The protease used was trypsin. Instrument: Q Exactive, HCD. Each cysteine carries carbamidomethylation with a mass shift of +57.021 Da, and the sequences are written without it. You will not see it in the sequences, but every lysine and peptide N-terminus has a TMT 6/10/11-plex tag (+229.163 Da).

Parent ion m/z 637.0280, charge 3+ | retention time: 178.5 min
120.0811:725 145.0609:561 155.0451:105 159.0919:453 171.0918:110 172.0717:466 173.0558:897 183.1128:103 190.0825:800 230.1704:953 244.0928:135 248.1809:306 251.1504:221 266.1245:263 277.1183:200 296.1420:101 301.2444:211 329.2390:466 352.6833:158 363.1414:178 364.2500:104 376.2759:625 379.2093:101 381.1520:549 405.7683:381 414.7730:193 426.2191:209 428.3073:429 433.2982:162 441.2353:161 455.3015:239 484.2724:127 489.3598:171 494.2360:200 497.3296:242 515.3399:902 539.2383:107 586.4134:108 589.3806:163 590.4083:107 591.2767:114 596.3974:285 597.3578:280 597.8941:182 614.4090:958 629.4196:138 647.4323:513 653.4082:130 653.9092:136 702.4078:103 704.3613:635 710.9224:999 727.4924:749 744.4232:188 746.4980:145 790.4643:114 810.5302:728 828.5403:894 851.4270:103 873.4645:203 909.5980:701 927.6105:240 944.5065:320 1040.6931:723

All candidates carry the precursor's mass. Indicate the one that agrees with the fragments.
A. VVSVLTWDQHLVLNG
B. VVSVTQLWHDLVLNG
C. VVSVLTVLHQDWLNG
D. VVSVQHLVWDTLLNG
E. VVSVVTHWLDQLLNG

(C)
Matched b and y fragment ions: 7 for A, 5 for B, 12 for C, 5 for D and 5 for E.

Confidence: 99%
Explained peaks: [(190.08, "y2 +NG"), (329.24, "b1 +V"), (428.31, "b2 +V"), (515.34, "b3 +S"), (614.41, "b4 +V"), (727.49, "b5 +L"), (828.54, "b6 +T"), (927.61, "b7 +V"), (1040.69, "b8 +L"), (589.38, "b9^2 +H"), (653.41, "b10^2 +Q"), (710.92, "b11^2 +D"), (172.07, "y2-H2O"), (173.06, "y2-NH3"), (497.33, "b3-H2O"), (596.40, "b4-H2O"), (810.53, "b6-H2O"), (909.60, "b7-H2O"), (702.41, "b11-NH3^2"), (301.24, "a1"), (586.41, "a4"), (244.09, "int QD"), (251.15, "int LH"), (266.12, "int HQ"), (379.21, "int LHQ"), (381.15, "int HQD"), (494.24, "int LHQD"), (159.09, "imm W"), (230.17, "whole tag"), (653.91, "b10^2 M+1")]